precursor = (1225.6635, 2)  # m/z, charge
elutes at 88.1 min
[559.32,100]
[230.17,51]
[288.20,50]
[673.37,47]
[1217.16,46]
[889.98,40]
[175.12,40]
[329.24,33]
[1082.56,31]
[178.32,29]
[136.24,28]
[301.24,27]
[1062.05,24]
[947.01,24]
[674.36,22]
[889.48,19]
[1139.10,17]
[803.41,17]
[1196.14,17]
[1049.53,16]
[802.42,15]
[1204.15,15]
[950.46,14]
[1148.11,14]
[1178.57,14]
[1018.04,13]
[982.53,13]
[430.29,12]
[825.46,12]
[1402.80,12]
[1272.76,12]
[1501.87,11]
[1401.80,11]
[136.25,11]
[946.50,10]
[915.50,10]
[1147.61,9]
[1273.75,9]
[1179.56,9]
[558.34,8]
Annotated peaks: y1+ = 175.12; y2+ = 288.20; y5+ = 559.32; y6+ = 674.36; y8+ = 950.46; y9+ = 1049.53; y10+ = 1178.57; y13++ = 889.48; y14++ = 947.01; b1+ = 329.24; b2+ = 430.29; b3+ = 558.34; b4+ = 673.37; b5+ = 802.42; b6+ = 915.50; b7+ = 1272.76; b8+ = 1401.80; b12++ = 946.50; a1+ = 301.24; p-NH3++ = 1217.16; intact tag = 230.17; y13++ isotope = 889.98; b8+ isotope = 1402.80
Leading candidate: [TMT6plex]-VTQDELK[TMT6plex]EVFEDAAEIR
How sure: 0.99
PTMs: a TMT 6/10/11-plex tag on the N-terminus and a TMT 6/10/11-plex tag on K7; Formula: C102[13C]8H178N24[15N]2O36; Calculated monoisotopic mass: 2449.3106 Da; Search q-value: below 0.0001; Protein: Nucleolin (NCL, P19338); Protein positions: 404-420; Taxon: Homo sapiens; Observed mass: 2449.312 Da; Residues whose order the peaks leave open: F10-E11, A13-E15

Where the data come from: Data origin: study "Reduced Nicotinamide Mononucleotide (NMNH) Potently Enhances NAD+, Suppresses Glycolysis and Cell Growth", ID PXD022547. The analysed material came from Homo sapiens. The sample: material: cultured cells. enzyme=trypsin. How were the spectra acquired? On Orbitrap Fusion Lumos, using HCD.